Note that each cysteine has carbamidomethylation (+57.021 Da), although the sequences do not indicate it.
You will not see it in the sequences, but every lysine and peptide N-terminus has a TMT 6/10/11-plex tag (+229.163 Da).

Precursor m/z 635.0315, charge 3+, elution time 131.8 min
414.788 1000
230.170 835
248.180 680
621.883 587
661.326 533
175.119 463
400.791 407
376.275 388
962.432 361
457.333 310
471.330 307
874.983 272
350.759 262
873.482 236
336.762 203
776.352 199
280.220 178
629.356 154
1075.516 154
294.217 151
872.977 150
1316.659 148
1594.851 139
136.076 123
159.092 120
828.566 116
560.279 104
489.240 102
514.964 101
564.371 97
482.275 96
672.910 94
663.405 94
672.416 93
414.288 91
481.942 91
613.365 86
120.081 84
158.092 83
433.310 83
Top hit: KLQIWDTAGQER (prob. 50%); alternatively KIQLWDTAGQER (prob. 25%); alternatively KLQLWDTAGQER (prob. 25%)
Neutral mass: 1902.073 Da
Peak identities for the leading candidate:
y1	175.12
y4	489.24
y5	560.28
y6	661.33
y7	776.35
y8	962.43
y9	1075.52
y11	1316.66
b1(2+)	294.22
b2(2+)	350.76
b3	828.57
b3(2+)	414.79
b4(2+)	471.33
b5(2+)	564.37
b6(2+)	621.88
y1-17	158.09
b6-17(2+)	613.37
b7-18(2+)	663.41
prec-17(3+)	629.36
immonium W	159.09
tag ion	230.17

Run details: Species: Homo sapiens. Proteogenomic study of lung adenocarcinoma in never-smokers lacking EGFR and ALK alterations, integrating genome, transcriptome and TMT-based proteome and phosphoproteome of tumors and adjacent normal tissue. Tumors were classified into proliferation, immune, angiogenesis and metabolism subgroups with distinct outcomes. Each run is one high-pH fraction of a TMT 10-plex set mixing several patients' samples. Conditions of this sample: material: lung tissue; clinical group: never-smoker lung adenocarcinoma without EGFR or ALK alteration; extract: tryptic peptides, high-pH reversed-phase fraction, global proteome; fraction: 19. Enzymatic digestion was performed using trypsin. MS instrument: Q Exactive | fragmentation: HCD.